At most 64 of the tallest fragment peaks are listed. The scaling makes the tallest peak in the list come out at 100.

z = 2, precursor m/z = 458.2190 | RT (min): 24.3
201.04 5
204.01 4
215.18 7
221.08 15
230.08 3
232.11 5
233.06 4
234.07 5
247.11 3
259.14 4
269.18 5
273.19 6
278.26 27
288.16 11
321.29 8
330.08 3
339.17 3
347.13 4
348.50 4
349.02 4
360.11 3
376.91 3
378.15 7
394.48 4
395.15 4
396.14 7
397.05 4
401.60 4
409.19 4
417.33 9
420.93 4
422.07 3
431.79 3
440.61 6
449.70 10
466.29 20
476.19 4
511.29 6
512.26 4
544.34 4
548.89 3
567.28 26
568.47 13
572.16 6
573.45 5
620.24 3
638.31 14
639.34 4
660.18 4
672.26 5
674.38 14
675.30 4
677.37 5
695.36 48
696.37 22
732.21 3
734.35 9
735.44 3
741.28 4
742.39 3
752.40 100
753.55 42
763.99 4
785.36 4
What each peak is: y3 +GYR at 395.15, y4 +A at 466.29, y5 +T at 567.28, y6 +A at 638.31, y7 +G at 695.36, y8 +G at 752.40, b2 +YG at 221.08, b3 +G at 278.26, b8 at 741.28, y3-NH3 at 378.15, y7-H2O at 677.37, y8-H2O at 734.35, y6 isotope at 639.34, y7 isotope at 696.37, y8 isotope at 753.55
Match: YGGATAGYR
Estimated confidence: 99%
Formula: C40H58N12O13 | Calculated mass: 914.4246 Da | Precursor mass error: -1.3 ppm | Bond coverage: 7 of 8 | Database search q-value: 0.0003 | Order not shown by the fragments: G7-Y8

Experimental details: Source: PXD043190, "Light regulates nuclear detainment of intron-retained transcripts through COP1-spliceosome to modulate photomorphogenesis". The origin of the sample is Arabidopsis thaliana. Sample details: genotype: DCS5 overexpression (YFP tag); treatment: immunoprecipitation bait DCS5 (YFP tag). Peptides were generated by digestion with trypsin. Note that the data were acquired on Orbitrap Fusion with HCD fragmentation. Fragment m/z values are accurate only to about 0.5.